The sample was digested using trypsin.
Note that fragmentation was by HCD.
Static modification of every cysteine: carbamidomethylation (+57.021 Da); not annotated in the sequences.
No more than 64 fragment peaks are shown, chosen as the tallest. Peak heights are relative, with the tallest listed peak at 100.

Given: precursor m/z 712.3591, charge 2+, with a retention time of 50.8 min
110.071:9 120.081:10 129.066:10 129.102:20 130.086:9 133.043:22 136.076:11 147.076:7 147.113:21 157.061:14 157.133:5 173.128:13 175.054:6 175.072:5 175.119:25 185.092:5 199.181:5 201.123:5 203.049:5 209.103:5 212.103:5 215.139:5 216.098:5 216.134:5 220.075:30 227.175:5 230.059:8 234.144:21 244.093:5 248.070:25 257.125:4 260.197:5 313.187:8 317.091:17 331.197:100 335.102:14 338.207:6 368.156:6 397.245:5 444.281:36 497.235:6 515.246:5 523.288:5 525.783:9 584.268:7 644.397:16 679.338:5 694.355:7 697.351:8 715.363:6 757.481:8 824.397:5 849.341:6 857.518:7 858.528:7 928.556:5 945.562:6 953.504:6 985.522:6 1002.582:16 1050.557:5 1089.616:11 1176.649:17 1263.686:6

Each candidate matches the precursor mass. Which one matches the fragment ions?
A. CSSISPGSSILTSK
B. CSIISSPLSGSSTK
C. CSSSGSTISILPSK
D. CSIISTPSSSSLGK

Option C.

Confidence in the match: 99%
Ion assignments: y(1)-H2O (129.102); y(1)-NH3 (130.086); a(1) (133.043); internal SS-CO (147.076); y(1) (147.113); internal SS-H2O (157.061); internal IS-CO (173.128); internal SS (175.072); internal PS (185.092); internal IL-CO (199.181); internal IS (201.123); internal TI (215.139); y(2)-H2O (216.134); a(2) (220.075); internal IL (227.175); b(2)-H2O (230.059); y(2) (234.144); b(2) (248.070); y(3)-H2O (313.187); b(3)-H2O (317.091); y(3) (331.197); b(3) (335.102); y(4) (444.281); y(6) (644.397); y(7) (757.481); b(9)-H2O (849.341); y(8) (858.528); y(9) (945.562); y(10) (1002.582); y(11) (1089.616); y(12) (1176.649); y(13) (1263.686)